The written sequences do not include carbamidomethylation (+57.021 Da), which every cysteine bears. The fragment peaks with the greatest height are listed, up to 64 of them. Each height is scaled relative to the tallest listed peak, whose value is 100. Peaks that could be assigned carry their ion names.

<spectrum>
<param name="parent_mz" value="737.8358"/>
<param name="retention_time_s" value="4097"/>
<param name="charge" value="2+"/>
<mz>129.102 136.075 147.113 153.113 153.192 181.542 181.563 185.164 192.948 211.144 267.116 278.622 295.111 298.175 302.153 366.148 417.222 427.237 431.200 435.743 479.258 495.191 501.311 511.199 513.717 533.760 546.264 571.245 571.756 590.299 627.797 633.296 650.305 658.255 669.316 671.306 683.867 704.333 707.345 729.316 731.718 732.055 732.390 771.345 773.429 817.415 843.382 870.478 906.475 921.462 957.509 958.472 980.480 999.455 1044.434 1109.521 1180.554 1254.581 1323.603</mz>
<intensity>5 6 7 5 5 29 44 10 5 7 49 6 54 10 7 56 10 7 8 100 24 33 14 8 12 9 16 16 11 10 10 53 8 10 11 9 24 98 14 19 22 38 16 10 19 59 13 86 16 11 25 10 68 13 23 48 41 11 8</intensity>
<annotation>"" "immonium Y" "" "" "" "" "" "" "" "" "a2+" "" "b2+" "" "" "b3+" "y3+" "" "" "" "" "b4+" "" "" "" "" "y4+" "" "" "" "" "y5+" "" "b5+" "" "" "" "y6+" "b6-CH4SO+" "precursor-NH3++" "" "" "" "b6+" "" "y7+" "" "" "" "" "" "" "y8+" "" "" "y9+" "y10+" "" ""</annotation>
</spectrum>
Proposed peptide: M[+15.9949]FAEYLASENQR
Confidence in the match: 99%
Modified residues: oxidation on M1
Molecular formula: C63H95N17O22S
Monoisotopic mass: 1473.6558 Da
Precursor mass error: +0.8 ppm
Explained intensity: 47%
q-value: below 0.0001
Source protein: Coatomer subunit epsilon (Cope, O89079)
Protein's organism: Mus musculus
Observed mass: 1473.657 Da

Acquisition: The sample under study is from Mus musculus. Digestion protease: trypsin. The instrument in this experiment was LTQ Orbitrap Elite; ions were fragmented by HCD.